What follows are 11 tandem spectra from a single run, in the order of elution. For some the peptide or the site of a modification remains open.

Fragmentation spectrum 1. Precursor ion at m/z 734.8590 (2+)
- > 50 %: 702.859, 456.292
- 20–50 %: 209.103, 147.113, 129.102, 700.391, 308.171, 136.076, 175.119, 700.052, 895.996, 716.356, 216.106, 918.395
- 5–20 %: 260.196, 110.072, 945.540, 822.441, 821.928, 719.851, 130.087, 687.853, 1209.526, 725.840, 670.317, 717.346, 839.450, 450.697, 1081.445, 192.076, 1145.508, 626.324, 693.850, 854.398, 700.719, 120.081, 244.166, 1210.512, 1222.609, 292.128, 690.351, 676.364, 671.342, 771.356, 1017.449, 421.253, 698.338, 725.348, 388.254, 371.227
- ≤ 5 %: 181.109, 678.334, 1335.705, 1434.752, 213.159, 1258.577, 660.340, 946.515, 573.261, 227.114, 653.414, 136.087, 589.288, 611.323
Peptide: (+26.02)-SRAEAETM(+15.99)YQIK, 55% / something unlisted, 45%
Annotation: 147.113 -> y1, 260.196 -> y2, 388.254 -> y3, 678.334 -> y11(2+), 670.317 -> b6, 771.356 -> b7, 918.395 -> b8, 1081.445 -> b9, 1209.526 -> b10, 129.102 -> y1-18, 130.087 -> y1-17, 371.227 -> y3-17, 854.398 -> b8-64, 450.697 -> b8-18(2+), 702.859 -> prec-64(2+), 725.840 -> prec-18(2+), 136.076 -> immonium Y

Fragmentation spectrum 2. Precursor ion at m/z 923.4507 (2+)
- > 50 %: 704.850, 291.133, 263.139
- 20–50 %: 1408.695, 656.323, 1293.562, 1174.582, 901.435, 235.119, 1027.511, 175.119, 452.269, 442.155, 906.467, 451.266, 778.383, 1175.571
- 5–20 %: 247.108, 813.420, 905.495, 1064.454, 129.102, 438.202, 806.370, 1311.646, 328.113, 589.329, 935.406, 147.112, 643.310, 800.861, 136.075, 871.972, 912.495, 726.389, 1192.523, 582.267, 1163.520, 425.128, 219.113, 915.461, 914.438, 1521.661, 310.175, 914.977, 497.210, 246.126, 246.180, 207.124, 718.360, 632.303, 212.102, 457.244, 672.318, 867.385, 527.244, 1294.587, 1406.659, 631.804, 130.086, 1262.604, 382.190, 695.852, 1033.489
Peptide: (+26.02)-TYFPHFDVSHGSAQVK, 85% / something unlisted, 15%
Calculated monoisotopic mass: 1844.8846 Da
Precursor mass error: +1.2 ppm
Intensity explained: 55%
Order taken from the database: T1-Y2, G11-Q14
Annotation: 147.112 -> y1, 246.180 -> y2, 589.329 -> y6, 726.389 -> y7, 813.420 -> y8, 912.495 -> y9, 1027.511 -> y10, 1174.582 -> y11, 1311.646 -> y12, 656.323 -> y12(2+), 1408.695 -> y13, 704.850 -> y13(2+), 778.383 -> y14(2+), 291.133 -> b2, 438.202 -> b3, 672.318 -> b5, 800.861 -> b14(2+), 129.102 -> y1-18, 130.086 -> y1-17, 695.852 -> y13-18(2+), 263.139 -> a2, 914.438 -> prec-18(2+), 207.124 -> internal PH-28, 235.119 -> internal PH, 382.190 -> internal FPH, 497.210 -> internal PHFD, 136.075 -> immonium Y

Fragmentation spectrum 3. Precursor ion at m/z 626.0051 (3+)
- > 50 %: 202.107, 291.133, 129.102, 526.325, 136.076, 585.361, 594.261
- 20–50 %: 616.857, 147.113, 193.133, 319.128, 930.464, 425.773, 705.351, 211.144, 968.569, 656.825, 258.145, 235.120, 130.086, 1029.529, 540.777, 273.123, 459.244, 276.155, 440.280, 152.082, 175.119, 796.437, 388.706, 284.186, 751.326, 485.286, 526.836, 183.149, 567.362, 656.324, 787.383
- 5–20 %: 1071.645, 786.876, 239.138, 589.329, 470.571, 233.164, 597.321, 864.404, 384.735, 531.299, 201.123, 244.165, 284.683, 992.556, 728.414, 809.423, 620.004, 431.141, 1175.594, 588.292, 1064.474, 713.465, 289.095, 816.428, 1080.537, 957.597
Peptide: (+42.01)-ELHDVDLAEVKPLVEK, 75% / something unlisted, 25%
Annotation: 147.113 -> y1, 276.155 -> y2, 585.361 -> y5, 796.437 -> y14(2+), 751.326 -> b6, 864.404 -> b7, 129.102 -> y1-18, 130.086 -> y1-17, 258.145 -> y2-18, 620.004 -> prec-18(3+)

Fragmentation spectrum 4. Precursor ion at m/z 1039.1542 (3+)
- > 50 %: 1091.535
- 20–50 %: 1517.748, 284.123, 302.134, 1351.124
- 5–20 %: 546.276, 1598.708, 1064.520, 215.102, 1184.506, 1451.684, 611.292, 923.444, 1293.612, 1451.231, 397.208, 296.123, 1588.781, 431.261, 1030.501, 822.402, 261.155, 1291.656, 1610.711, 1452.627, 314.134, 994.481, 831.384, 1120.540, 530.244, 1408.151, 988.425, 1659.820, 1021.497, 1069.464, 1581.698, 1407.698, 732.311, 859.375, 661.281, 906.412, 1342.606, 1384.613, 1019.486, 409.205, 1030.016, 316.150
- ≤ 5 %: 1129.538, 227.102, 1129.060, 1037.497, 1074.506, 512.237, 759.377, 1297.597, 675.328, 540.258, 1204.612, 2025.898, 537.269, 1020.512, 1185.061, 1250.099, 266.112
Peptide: (+42.01)-TASIDSNQEPYAHAAPESIPATFEDAVNK, 80% / something unlisted, 20%
Annotation: 261.155 -> y2, 431.261 -> y4, 675.328 -> y6, 822.402 -> y7, 923.444 -> y8, 994.481 -> y9, 1091.535 -> y10, 546.276 -> y10(2+), 1204.612 -> y11, 1291.656 -> y12, 1517.748 -> y14, 759.377 -> y14(2+), 1588.781 -> y15, 1659.820 -> y16, 1064.520 -> y20(2+), 1250.099 -> y23(2+), 1293.612 -> y24(2+), 1351.124 -> y25(2+), 215.102 -> b2, 302.134 -> b3, 530.244 -> b5, 859.375 -> b8, 988.425 -> b9, 1598.708 -> b15, 906.412 -> y8-17, 1074.506 -> y10-17, 537.269 -> y10-18(2+), 1120.540 -> y21-17(2+), 1342.606 -> y25-17(2+), 284.123 -> b3-18, 397.208 -> b4-18, 512.237 -> b5-18, 1581.698 -> b15-17, 831.384 -> a8, 227.102 -> internal EP, 296.123 -> internal PES-18, 314.134 -> internal PES, 316.150 -> internal SID, 540.258 -> internal PYAHA, 611.292 -> internal PYAHAA, 661.281 -> internal PATFED

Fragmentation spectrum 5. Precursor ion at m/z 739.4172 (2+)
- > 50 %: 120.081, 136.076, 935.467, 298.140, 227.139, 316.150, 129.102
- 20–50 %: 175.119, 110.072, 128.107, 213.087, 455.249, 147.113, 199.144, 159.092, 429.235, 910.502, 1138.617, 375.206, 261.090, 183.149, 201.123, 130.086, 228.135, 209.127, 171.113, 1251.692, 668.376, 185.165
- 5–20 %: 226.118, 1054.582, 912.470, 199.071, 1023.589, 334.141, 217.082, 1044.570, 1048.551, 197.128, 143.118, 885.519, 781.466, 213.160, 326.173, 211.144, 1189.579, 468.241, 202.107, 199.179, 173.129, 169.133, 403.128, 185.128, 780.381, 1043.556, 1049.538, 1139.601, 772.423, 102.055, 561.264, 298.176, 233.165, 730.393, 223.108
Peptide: (+42.01)-LALDIEITTYRK, 80% / something unlisted, 20%
Annotation: 147.113 -> y1, 668.376 -> y5, 781.466 -> y6, 910.502 -> y7, 1023.589 -> y8, 1138.617 -> y9, 1251.692 -> y10, 227.139 -> b2, 455.249 -> b4, 129.102 -> y1-18, 130.086 -> y1-17, 209.127 -> b2-18, 128.107 -> a1, 199.144 -> a2, 102.055 -> immonium E, 136.076 -> immonium Y

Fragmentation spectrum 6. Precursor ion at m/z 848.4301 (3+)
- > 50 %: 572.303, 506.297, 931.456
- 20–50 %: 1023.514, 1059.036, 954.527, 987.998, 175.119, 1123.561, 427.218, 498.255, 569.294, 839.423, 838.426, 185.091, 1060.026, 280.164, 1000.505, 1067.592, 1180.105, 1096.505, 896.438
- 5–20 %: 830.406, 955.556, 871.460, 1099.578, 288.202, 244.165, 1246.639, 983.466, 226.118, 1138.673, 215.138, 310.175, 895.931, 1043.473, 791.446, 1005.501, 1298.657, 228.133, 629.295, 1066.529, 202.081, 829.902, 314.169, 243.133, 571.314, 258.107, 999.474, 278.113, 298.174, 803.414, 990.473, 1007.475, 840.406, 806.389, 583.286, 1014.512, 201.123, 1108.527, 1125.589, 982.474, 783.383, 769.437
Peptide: (+26.02)-ASLEAAIADAEQRGEMAIKDAQTK, 35% / something unlisted, 65%
Annotation: 838.426 -> y15(2+), 895.931 -> y16(2+), 931.456 -> y17(2+), 987.998 -> y18(2+), 1023.514 -> y19(2+), 1059.036 -> y20(2+), 1123.561 -> y21(2+), 1180.105 -> y22(2+), 185.091 -> b2, 298.174 -> b3, 427.218 -> b4, 498.255 -> b5, 569.294 -> b6, 829.902 -> y15-17(2+), 1014.512 -> y19-18(2+), 280.164 -> b3-18, 258.107 -> internal ADA, 314.169 -> internal LEA, 830.406 -> y15-17(2+) 13C, 896.438 -> y16(2+) 13C

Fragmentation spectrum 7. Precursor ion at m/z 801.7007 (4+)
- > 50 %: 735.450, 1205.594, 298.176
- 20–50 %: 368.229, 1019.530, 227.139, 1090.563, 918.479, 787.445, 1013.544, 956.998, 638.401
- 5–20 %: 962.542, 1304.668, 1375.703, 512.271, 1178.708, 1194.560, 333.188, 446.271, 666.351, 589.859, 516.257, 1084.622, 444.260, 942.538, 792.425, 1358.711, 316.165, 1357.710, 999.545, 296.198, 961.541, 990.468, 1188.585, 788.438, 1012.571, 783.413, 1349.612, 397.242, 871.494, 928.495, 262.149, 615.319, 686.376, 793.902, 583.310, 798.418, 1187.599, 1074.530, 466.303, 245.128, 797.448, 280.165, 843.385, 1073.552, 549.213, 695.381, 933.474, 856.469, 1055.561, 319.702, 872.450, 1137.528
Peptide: unknown

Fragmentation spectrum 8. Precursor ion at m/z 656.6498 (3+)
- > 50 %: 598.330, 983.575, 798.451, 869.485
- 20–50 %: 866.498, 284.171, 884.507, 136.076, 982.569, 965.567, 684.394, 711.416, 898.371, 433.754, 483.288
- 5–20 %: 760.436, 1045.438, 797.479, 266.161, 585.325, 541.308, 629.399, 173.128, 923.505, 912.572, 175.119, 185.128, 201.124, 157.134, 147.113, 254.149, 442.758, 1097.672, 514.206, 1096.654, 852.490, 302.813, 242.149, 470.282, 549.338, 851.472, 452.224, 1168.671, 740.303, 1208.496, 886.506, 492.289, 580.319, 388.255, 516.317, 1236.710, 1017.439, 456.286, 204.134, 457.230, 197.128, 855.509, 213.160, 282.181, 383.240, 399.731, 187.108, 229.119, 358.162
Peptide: C(+39.99)VRDPETGFYMLQLAGK, 70% / something unlisted, 30%
Annotation: 147.113 -> y1, 204.134 -> y2, 388.255 -> y4, 516.317 -> y5, 629.399 -> y6, 760.436 -> y7, 923.505 -> y8, 514.206 -> b4, 740.303 -> b6, 898.371 -> b8, 1045.438 -> b9, 1208.496 -> b10, 187.108 -> y2-17, 1017.439 -> a9, 136.076 -> immonium Y

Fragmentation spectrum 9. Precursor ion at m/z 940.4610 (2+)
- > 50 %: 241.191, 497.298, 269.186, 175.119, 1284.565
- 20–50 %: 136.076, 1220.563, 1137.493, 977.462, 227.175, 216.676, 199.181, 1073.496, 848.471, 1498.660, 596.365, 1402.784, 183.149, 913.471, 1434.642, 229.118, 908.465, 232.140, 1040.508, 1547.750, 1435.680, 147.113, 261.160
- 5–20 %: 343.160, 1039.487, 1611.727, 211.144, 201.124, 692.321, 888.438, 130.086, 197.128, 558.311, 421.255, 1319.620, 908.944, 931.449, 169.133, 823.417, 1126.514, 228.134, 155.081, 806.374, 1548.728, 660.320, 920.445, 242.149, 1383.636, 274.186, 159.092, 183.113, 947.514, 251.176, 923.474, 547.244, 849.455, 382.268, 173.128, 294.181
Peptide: (+42.01)-LILDVFC(+57.02)GSQM(+15.99)HFVR, 80% / something unlisted, 20%
Annotation: 175.119 -> y1, 274.186 -> y2, 421.255 -> y3, 558.311 -> y4, 920.445 -> y7, 977.462 -> y8, 1137.493 -> y9, 1284.565 -> y10, 1383.636 -> y11, 692.321 -> y11(2+), 1498.660 -> y12, 1611.727 -> y13, 806.374 -> y13(2+), 269.186 -> b2, 382.268 -> b3, 497.298 -> b4, 596.365 -> b5, 1073.496 -> y9-64, 1220.563 -> y10-64, 660.320 -> y11-64(2+), 1547.750 -> y13-64, 251.176 -> b2-18, 241.191 -> a2, 908.465 -> prec-64(2+), 931.449 -> prec-18(2+), 199.181 -> internal IL-28, 201.124 -> internal LD-28, 227.175 -> internal IL, 229.118 -> internal LD

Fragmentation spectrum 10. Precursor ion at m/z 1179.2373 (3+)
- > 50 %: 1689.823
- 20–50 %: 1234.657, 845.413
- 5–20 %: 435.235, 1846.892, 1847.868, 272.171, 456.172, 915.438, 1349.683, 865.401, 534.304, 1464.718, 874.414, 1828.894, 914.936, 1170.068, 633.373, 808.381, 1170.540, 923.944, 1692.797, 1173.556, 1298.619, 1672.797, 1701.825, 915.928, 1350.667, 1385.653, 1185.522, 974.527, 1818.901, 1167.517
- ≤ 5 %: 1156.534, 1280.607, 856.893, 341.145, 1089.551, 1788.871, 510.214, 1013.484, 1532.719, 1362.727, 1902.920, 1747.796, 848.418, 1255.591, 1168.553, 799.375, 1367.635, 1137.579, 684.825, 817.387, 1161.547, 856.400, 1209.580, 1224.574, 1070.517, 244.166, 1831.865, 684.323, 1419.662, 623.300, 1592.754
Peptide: (+42.01)-LGC(+57.02)HLKDFGDLSFTNVPQDDPYNNLVVYPR, 85% / something unlisted, 15%
Calculated monoisotopic mass: 3534.6878 Da
Precursor mass error: +0.6 ppm
Intensity explained: 77%
Order taken from the database: L1-H4, K6-F8, P21-Y22, N23-L25, P29-R30
Annotation: 272.171 -> y2, 435.235 -> y3, 534.304 -> y4, 633.373 -> y5, 974.527 -> y8, 1234.657 -> y10, 1349.683 -> y11, 1464.718 -> y12, 1592.754 -> y13, 1689.823 -> y14, 845.413 -> y14(2+), 1788.871 -> y15, 1902.920 -> y16, 510.214 -> b4, 623.300 -> b5, 1013.484 -> b8, 1070.517 -> b9, 1185.522 -> b10, 1298.619 -> b11, 1385.653 -> b12, 1532.719 -> b13, 817.387 -> b14(2+), 1747.796 -> b15, 874.414 -> b15(2+), 1846.892 -> b16, 923.944 -> b16(2+), 1672.797 -> y14-17, 848.418 -> b7-18, 1167.517 -> b10-18, 1280.607 -> b11-18, 1367.635 -> b12-18, 684.323 -> b12-18(2+), 684.825 -> b12-17(2+), 808.381 -> b14-18(2+), 865.401 -> b15-18(2+), 914.936 -> b16-18(2+), 915.438 -> b16-17(2+), 1173.556 -> prec-17(3+), 341.145 -> internal PQD, 456.172 -> internal PQDD

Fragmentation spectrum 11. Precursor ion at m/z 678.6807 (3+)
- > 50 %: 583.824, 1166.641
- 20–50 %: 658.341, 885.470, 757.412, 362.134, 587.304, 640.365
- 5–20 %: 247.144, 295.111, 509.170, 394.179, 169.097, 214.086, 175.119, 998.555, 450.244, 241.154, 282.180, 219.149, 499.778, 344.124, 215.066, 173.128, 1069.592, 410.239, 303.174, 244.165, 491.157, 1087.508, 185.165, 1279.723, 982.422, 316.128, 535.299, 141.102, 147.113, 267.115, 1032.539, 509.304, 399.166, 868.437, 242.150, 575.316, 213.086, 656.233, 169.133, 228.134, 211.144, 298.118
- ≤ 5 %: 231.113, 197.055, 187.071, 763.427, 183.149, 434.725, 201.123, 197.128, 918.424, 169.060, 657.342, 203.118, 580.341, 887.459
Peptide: (+42.01)-GDFM(+15.99)FVIPALQVAHFQR, 85% / something unlisted, 15%
Calculated monoisotopic mass: 2033.0193 Da
Precursor mass error: +0.5 ppm
Intensity explained: 82%
Order taken from the database: G1-D2
Annotation: 175.119 -> y1, 303.174 -> y2, 450.244 -> y3, 587.304 -> y4, 658.341 -> y5, 757.412 -> y6, 885.470 -> y7, 998.555 -> y8, 499.778 -> y8(2+), 1069.592 -> y9, 535.299 -> y9(2+), 1166.641 -> y10, 583.824 -> y10(2+), 1279.723 -> y11, 640.365 -> y11(2+), 763.427 -> y13(2+), 215.066 -> b2, 362.134 -> b3, 509.170 -> b4, 656.233 -> b5, 868.437 -> y7-17, 434.725 -> y7-17(2+), 575.316 -> y10-17(2+), 197.055 -> b2-18, 344.124 -> b3-18, 491.157 -> b4-18, 187.071 -> a2, 657.342 -> prec-64(3+), 141.102 -> internal PA-28, 169.097 -> internal PA, 183.149 -> internal IP-28, 211.144 -> internal IP, 219.149 -> internal FV-28, 228.134 -> internal QV, 242.150 -> internal LQ, 247.144 -> internal FV, 267.115 -> internal FM(+15.99)-28, 282.180 -> internal IPA, 295.111 -> internal FM(+15.99), 394.179 -> internal M(+15.99)FV, 410.239 -> internal PALQ, 509.304 -> internal PALQV, 580.341 -> internal PALQVA

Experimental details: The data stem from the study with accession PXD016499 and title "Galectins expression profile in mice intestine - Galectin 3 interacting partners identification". Species of origin: Mus musculus. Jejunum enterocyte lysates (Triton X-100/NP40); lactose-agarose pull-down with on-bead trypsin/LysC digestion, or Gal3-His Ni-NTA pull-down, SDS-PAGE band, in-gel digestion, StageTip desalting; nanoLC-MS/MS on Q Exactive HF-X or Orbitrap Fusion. Sample conditions: strain: C57BL/6; material: jejunum enterocytes. Enzymatic digestion was performed using trypsin. Precursor fragmentation: HCD.